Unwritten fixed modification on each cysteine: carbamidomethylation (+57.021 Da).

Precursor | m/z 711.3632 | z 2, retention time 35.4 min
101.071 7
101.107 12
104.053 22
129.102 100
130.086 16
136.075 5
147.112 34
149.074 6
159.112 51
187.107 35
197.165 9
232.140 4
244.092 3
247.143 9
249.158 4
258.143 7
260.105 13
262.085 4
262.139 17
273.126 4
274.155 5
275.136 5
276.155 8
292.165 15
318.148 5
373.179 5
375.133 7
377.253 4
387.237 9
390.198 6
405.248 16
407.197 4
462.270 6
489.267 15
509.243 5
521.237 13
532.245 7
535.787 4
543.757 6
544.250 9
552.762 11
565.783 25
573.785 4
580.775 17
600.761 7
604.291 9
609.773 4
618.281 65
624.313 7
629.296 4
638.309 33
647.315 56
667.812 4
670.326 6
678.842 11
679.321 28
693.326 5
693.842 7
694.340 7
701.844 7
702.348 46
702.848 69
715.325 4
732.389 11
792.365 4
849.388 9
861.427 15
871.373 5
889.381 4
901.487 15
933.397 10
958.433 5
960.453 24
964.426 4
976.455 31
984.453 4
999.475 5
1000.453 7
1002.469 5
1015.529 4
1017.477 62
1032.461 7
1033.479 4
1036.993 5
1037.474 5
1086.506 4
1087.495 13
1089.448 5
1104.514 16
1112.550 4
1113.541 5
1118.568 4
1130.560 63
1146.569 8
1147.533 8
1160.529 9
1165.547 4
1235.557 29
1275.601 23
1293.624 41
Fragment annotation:
m/z 101.107: a1
m/z 104.053: immonium M
m/z 129.102: y1-H2O
m/z 130.086: y1-NH3
m/z 136.075: immonium Y
m/z 147.112: y1
m/z 258.143: y2-H2O
m/z 274.155: b2-H2O
m/z 275.136: b2-NH3
m/z 276.155: y2
m/z 292.165: b2
m/z 375.133: int(NME)
m/z 377.253: a3
m/z 387.237: b3-H2O
m/z 405.248: b3
m/z 407.197: y3
m/z 462.270: b4
m/z 509.243: y9^2
m/z 521.237: y4
m/z 565.783: y10^2
m/z 573.785: b10^2
m/z 638.309: b11^2
m/z 647.315: y11^2
m/z 702.848: precursor-NH3^2
m/z 792.365: y6
m/z 901.487: b8
m/z 960.453: y8
m/z 1000.453: y9-NH3
m/z 1015.529: b9
m/z 1017.477: y9
m/z 1112.550: y10-H2O
m/z 1113.541: y10-NH3
m/z 1118.568: a10
m/z 1130.560: y10
m/z 1146.569: b10
m/z 1275.601: b11
m/z 1293.624: y11
Peptide call: KYLGPARDNMEK
Estimated confidence: 0.99
PTMs: none | Elemental formula: C61H100N18O19S | Backbone bonds with an ion: 9 of 11 | Order not shown by the fragments: P5-A6, R7-D8
Another precursor seems to contribute: SVMQDEKDVQDK [z=2] - b2 187.107, y2 262.139, b3 318.148, y3 390.198, y4 489.267, y5 604.291, y6 732.389, y7 861.427, b8 933.397, y8 976.455, b9 1032.461, y9 1104.514, b10 1160.529, y10 1235.557

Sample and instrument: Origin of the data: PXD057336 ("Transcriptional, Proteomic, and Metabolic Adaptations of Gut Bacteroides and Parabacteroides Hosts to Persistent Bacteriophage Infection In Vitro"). Digestion was done with trypsin. Instrument and fragmentation method: Orbitrap Exploris 480, HCD.